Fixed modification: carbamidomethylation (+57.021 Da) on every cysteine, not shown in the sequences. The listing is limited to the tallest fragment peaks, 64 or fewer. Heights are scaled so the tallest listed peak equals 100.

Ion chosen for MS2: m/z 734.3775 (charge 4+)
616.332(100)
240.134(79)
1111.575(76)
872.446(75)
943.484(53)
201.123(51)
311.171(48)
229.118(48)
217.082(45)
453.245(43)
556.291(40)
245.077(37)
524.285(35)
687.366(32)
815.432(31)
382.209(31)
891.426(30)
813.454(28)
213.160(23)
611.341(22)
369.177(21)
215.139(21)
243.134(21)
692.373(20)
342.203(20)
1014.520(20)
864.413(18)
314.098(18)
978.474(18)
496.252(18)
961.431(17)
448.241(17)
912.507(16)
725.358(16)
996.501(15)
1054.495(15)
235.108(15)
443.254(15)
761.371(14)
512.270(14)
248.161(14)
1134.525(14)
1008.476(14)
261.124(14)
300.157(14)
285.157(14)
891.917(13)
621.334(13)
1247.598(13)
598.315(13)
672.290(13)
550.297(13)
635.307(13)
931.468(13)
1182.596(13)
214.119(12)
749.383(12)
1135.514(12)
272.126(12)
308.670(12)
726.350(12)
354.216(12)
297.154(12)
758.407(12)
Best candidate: N(deam)LITSVSSGAGSGPAPAAAAAAPAAGGAAPAAETK
Certainty: high
PTMs: deamidation on N1
Chemical formula: C124H204N36O46
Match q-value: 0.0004
Species: Caenorhabditis elegans
Marked peaks: 201.123 (a2), 214.119 (internal AAA), 215.139 (internal IT), 229.118 (b2), 240.134 (internal APA), 248.161 (y2), 272.126 (internal AAE), 285.157 (internal AAAA), 297.154 (internal PAAG), 300.157 (y6-NH3²⁺), 308.670 (y6²⁺), 311.171 (internal APAA), 342.203 (b3), 369.177 (internal PAAE), 382.209 (internal PAAAA), 443.254 (b4), 448.241 (y4), 453.245 (internal PAAAAA), 512.270 (b5-H2O), 556.291 (y13²⁺), 598.315 (y6-H2O), 611.341 (b6-H2O), 616.332 (y6), 687.366 (y7), 758.407 (y8), 815.432 (y9), 872.446 (y10), 931.468 (b10), 943.484 (y11), 996.501 (y12-H2O), 1014.520 (y12), 1111.575 (y13)

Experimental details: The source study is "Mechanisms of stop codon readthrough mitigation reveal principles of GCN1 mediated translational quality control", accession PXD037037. Organisms in this study: Caenorhabditis elegans and Homo sapiens. Cleaved with trypsin. Instrument: Q Exactive HF (fragmentation by HCD).